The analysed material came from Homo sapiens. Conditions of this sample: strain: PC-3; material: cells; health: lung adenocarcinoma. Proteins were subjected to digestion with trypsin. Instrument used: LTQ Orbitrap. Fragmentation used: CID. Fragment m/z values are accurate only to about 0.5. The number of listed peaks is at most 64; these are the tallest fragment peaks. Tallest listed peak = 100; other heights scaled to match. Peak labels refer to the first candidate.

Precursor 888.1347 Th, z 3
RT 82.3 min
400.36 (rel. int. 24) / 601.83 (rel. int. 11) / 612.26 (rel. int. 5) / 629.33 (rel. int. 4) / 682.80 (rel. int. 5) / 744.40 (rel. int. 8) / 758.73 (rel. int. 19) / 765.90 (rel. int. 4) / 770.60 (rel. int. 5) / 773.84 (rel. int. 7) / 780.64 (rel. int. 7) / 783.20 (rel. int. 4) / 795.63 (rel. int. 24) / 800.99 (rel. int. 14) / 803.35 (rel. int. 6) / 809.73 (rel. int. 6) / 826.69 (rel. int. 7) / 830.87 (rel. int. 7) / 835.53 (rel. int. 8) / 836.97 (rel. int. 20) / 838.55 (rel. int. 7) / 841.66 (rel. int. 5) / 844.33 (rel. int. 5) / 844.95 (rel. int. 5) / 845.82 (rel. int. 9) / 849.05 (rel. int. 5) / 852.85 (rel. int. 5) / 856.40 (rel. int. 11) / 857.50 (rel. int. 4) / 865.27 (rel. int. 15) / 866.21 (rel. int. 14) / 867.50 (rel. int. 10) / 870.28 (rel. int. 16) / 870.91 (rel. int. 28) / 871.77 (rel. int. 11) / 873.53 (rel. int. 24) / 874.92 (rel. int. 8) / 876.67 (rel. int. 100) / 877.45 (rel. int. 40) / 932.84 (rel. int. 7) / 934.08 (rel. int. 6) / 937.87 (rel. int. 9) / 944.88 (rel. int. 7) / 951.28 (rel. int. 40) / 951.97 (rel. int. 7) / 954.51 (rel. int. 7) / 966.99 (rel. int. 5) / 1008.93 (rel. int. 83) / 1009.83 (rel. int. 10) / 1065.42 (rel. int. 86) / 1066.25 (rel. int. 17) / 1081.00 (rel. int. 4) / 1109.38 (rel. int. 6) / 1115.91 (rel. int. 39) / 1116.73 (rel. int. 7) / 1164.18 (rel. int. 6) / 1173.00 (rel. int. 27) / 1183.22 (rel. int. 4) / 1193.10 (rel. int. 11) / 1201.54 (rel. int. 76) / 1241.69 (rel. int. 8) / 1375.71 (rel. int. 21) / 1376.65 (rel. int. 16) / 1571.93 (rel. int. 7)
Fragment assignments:
795.63 → y7
873.53 → b8
856.40 → b8-NH3
857.50 → b8-NH3 isotope
First choice: GVWKGDDDAPPHDVAPPLDLLPPIK
Estimated confidence: tentative
Other contenders: none
Precursor neutral mass: 2661.382 Da